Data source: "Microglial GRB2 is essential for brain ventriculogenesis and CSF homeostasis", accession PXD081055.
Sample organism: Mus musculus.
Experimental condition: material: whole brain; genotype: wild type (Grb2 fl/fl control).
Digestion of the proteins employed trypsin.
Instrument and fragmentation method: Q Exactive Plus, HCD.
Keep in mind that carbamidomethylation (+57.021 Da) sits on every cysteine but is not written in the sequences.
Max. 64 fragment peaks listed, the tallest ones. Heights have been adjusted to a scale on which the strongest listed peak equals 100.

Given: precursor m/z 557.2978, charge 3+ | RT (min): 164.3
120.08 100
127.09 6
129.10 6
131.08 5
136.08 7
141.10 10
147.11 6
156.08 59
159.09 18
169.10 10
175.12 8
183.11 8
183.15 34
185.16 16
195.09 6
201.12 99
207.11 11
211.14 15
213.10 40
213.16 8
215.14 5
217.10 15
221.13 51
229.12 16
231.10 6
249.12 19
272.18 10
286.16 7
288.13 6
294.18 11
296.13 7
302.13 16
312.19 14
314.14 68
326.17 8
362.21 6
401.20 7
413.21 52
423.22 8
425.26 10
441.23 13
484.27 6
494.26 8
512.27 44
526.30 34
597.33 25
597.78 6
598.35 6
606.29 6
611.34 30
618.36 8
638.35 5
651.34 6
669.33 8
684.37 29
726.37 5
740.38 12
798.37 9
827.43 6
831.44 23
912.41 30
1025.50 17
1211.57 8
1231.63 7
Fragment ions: 156.08 = y1, 213.10 = y2, 314.14 = y3, 413.21 = y4, 207.11 = y4^2, 526.30 = y5, 597.33 = y6, 684.37 = y7, 1231.63 = y12, 229.12 = b2, 326.17 = b3, 740.38 = b7, 195.09 = y2-18, 296.13 = y3-18, 651.34 = b6-18, 201.12 = a2, 183.15 = int LP-28, 185.16 = int LV-28, 211.14 = int LP, 213.16 = int LV, 215.14 = int IT, 231.10 = int TE, 294.18 = int PIT-18, 302.13 = int TEA, 312.19 = int PIT, 401.20 = int TEAV, 441.23 = int PITE, 512.27 = int PITEA, 611.34 = int PITEAV, 120.08 = F immonium
Candidates, best first:
#1 DLPITEAVFSALVTGH (confidence 99%)
Modified residues: none
Error: -0.4 ppm
Intensity explained: 68%
Backbone bonds with an ion: 11 of 15
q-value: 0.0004
Source protein: Leucine-rich PPR motif-containing protein, mitochondrial (Lrpprc, Q6PB66)
Position in protein: 226-241
Species: Mus musculus
Specificity: one end was not made by the enzyme